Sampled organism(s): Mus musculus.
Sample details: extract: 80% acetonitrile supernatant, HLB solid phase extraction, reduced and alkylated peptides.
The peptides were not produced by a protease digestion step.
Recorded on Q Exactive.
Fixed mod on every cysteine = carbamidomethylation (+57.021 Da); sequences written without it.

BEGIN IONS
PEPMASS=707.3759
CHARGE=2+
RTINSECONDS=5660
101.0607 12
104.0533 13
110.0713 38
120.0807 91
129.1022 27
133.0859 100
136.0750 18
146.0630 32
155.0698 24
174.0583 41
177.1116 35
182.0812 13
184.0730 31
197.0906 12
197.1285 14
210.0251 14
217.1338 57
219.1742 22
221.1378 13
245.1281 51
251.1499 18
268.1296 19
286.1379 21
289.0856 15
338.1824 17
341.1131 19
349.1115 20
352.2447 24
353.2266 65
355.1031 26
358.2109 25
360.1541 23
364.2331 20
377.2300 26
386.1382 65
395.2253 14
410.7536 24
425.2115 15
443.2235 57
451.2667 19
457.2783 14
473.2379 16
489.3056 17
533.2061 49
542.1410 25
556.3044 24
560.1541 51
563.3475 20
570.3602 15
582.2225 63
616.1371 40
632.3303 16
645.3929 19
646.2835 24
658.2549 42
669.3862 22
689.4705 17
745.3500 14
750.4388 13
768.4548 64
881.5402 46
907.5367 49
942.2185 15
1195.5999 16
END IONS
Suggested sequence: (+42.01)-MDPFLVLLHSLS (secure, 99%)
Modifications: acetylation on the N-terminus | Formula: C66H104N14O18S | Share of listed intensity explained: 43% | Cleavages seen: 9 of 11 | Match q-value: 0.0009 | Protein match: FAS-associated death domain protein (Fadd, Q61160) | Location: 1-12 | Organism: Mus musculus | Neutral mass: 1412.737 Da | Order not shown by the fragments: H9-S10, L11-S12
Assignments:
- 104.0533: imm(M)
- 110.0713: imm(H)
- 120.0807: imm(F)
- 146.0630: a1+
- 174.0583: b1+
- 289.0856: b2+
- 338.1824: internal LHS
- 358.2109: internal PFL
- 360.1541: internal DPF
- 364.2331: internal LLH
- 386.1382: b3+
- 425.2115: y4-H2O+
- 443.2235: y4+
- 451.2667: internal LLHS
- 457.2783: internal PFLV
- 473.2379: internal DPFL
- 533.2061: b4+
- 556.3044: y5+
- 563.3475: y10++
- 570.3602: internal PFLVL
- 646.2835: b5+
- 669.3862: y6+
- 745.3500: b6+
- 750.4388: y7-H2O+
- 768.4548: y7+
- 881.5402: y8+
- 1195.5999: b10+